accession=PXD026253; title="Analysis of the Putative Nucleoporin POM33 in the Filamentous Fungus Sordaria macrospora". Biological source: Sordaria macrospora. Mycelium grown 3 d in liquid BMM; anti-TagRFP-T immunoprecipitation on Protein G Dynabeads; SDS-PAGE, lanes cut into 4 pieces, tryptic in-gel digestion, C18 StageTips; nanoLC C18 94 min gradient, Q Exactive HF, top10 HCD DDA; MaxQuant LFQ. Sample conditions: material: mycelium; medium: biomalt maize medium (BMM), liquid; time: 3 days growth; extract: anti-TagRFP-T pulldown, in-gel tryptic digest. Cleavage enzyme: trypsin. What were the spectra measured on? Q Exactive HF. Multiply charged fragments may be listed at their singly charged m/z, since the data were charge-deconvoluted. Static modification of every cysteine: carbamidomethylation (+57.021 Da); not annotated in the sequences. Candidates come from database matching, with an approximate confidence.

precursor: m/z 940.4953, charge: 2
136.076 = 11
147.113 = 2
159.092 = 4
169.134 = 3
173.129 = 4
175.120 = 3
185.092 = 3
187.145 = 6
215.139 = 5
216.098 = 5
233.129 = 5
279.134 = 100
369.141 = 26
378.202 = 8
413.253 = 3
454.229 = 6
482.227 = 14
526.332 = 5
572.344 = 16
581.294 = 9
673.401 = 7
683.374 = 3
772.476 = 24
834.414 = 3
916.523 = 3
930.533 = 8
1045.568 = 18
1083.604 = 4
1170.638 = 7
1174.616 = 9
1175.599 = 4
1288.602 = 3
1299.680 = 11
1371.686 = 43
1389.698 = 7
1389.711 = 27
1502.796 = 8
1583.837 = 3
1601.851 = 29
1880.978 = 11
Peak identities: 136.076 is Imm-Y; 187.145 is internal-TI-CO; 215.139 is internal-TI; 216.098 is internal-NT; 279.134 is y2; 378.202 is y3; 413.253 is b4; 526.332 is b5; 673.401 is b6; 772.476 is b7; 930.533 is b9; 1045.568 is b10; 1174.616 is b11; 1371.686 is b13-H2O; 1389.698 is b13; 1502.796 is b14; 1583.837 is b15-H2O; 1601.851 is b15
Top hit: KGQVLFVSADENTIVPY 0.99
PTMs: none
Theoretical neutral mass: 1878.9727 Da
Mass error: +1.8 ppm
Cleavages seen: 10 of 16
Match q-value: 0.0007
Protein match: Clathrin heavy chain (SMACR_05963, A0A8S8ZQY1)
Location: 325-341